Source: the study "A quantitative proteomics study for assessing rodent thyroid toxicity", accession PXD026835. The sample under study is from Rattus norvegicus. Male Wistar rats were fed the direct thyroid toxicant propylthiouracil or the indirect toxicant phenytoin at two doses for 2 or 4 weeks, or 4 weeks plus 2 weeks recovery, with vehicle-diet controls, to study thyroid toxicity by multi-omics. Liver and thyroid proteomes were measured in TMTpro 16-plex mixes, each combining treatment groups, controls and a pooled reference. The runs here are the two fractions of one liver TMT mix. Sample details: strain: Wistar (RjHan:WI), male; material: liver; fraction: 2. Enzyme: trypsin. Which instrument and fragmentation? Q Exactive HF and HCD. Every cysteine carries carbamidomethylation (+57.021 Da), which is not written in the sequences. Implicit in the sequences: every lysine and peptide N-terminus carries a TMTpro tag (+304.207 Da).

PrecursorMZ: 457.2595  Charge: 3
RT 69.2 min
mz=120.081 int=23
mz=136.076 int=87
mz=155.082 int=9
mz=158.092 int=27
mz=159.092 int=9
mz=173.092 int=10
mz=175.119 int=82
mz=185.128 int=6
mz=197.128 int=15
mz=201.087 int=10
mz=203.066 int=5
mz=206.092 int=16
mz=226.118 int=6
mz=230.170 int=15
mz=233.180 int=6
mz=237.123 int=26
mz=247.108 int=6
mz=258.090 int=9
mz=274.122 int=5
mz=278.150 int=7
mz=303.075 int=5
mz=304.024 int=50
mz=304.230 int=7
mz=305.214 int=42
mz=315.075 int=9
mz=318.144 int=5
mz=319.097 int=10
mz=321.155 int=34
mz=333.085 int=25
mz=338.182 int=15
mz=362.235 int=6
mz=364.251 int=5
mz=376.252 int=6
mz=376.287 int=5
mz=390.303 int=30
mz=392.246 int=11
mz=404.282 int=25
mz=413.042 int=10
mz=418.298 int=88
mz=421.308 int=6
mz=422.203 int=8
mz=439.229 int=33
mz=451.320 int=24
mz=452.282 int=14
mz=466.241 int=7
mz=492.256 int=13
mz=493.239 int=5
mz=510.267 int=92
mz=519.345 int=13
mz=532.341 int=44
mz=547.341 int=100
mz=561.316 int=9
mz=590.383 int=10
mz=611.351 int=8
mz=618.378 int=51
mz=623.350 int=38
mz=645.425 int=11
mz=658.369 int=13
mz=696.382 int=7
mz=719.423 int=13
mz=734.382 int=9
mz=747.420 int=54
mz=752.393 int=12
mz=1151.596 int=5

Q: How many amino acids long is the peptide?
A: Residues: 9.

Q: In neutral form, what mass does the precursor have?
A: (m/z − 1.00728) × 3 = 1368.757 Da.

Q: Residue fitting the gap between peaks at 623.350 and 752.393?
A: The gap is 129.043, which matches glutamate (E), residue mass 129.043.

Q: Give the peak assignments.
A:
mz,ion
175.119,y(1) +R
338.182,y(2) +Y
439.229,y(3) +T
510.267,y(4) +A
623.350,y(5) +I
752.393,y(6) +E
418.298,b(1) +L
547.341,b(2) +E
618.378,b(3) +A
747.420,b(4) +E
158.092,y(1)-NH3
321.155,y(2)-NH3
422.203,y(3)-NH3
492.256,y(4)-H2O
493.239,y(4)-NH3
734.382,y(6)-H2O
390.303,a(1)
519.345,a(2)
590.383,a(3)
719.423,a(4)
155.082,AT-H2O internal
173.092,AT internal
185.128,IA internal
201.087,EA internal
136.076,imm Y
305.214,tag ion

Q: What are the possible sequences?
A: LEAEIATYR
Confidence: confident
Could also be: none in contention

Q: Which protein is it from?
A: Keratin, type I cytoskeletal 18 (Krt18, Q5BJY9), residues 366 to 374.

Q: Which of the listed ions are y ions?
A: y1, y2, y3, y4, y5 and y6.